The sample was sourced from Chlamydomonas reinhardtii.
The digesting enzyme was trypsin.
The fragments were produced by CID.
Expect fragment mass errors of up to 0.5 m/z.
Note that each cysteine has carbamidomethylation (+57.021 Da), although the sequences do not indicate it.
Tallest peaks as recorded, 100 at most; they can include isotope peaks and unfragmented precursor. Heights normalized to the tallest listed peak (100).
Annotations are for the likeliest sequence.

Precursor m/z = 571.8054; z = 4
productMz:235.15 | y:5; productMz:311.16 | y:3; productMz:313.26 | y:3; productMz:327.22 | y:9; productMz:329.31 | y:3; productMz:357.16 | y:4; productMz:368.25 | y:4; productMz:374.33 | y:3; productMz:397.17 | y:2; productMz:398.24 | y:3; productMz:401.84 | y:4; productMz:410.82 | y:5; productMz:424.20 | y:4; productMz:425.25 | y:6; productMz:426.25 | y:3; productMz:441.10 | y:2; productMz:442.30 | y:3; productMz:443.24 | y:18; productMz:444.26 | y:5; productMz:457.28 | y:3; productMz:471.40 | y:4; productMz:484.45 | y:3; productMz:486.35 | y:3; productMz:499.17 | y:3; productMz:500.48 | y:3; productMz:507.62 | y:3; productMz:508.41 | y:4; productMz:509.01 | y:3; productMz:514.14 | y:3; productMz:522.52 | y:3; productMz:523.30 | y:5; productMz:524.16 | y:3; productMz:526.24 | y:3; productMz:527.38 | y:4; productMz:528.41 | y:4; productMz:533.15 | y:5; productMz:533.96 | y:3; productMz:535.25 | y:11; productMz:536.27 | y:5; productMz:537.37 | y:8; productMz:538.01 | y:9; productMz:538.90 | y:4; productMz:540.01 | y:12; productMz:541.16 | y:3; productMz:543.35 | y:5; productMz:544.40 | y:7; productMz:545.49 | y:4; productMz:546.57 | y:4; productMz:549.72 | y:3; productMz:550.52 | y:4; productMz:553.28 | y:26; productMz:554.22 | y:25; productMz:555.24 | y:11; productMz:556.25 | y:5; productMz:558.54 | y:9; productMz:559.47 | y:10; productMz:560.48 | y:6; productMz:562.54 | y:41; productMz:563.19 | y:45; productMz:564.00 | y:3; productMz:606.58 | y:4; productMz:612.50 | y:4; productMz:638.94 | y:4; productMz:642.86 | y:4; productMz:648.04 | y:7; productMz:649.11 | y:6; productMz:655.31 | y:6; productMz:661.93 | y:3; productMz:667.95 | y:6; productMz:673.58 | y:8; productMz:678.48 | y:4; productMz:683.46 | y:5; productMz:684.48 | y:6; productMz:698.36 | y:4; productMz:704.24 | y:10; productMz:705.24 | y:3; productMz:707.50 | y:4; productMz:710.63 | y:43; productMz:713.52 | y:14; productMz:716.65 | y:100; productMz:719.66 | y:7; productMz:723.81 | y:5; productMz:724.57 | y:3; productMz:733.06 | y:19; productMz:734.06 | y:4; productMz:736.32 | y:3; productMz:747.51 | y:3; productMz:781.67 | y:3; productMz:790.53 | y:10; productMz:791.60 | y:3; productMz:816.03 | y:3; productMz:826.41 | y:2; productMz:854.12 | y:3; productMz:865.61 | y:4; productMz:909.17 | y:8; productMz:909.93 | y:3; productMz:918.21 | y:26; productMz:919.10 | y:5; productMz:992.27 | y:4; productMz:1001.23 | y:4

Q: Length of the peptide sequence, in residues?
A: Residues: 21.

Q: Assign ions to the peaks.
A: 442.30 -> y_4, 704.24 -> y_12^2, 733.06 -> y_13^2 +G, 790.53 -> y_14^2 +D, 918.21 -> y_17^2 +PSA, 716.65 -> y_20^3 +PSK, 235.15 -> b_2 +HP, 713.52 -> b_20^3, 537.37 -> y_5-18, 710.63 -> y_20-18^3

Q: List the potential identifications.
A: HPSKPSADGLCRPNLVLTGHK
Match confidence: very high, 99%